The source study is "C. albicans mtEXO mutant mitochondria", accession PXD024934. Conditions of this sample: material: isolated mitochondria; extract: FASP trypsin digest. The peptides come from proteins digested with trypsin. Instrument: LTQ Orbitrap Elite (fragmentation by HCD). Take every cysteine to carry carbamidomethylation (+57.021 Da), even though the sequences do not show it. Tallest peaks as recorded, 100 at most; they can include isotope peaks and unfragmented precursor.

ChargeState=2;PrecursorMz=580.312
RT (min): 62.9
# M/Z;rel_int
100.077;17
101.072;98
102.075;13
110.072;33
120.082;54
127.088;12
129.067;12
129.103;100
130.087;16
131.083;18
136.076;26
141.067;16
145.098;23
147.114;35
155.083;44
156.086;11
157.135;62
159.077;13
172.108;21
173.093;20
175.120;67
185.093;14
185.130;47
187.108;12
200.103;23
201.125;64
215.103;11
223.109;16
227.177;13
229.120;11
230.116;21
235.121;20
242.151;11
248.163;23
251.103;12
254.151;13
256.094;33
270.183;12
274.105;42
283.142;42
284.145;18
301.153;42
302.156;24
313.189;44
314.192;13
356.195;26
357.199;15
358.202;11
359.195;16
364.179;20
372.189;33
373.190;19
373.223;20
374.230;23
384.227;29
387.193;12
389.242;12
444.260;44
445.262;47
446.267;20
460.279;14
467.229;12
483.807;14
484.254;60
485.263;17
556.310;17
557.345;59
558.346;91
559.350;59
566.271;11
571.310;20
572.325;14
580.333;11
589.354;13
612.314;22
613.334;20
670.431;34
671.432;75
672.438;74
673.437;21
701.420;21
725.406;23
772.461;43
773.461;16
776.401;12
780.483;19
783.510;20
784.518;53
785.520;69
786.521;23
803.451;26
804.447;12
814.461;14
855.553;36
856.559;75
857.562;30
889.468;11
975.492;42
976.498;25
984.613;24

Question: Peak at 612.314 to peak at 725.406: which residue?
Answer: A residue mass of 113.084, that of leucine or isoleucine (L/I), matches the observed gap of 113.092.

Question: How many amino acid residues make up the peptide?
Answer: The peptide has 10 residues.

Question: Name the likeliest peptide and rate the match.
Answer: ALSYLQPPDR (99%)

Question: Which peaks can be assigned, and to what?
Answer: 175.120 [y(1)]; 484.254 [y(4)]; 612.314 [y(5)]; 725.406 [y(6)]; 975.492 [y(8)]; 185.130 [b(2)]; 467.229 [y(4)-NH3]; 254.151 [b(3)-H2O]; 157.135 [a(2)]; 571.310 [precursor-H2O(2+)]; 101.072 [imm(Q)]; 136.076 [imm(Y)]; 102.075 [imm(Q) M+1]; 976.498 [y(8) M+1]

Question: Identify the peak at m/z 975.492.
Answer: What appears at m/z 975.492 is y(8), namely the last 8 residues (SYLQPPDR), charge 1+.

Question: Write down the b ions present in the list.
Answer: b2.

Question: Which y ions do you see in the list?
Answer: y1, y4, y5, y6 and y8.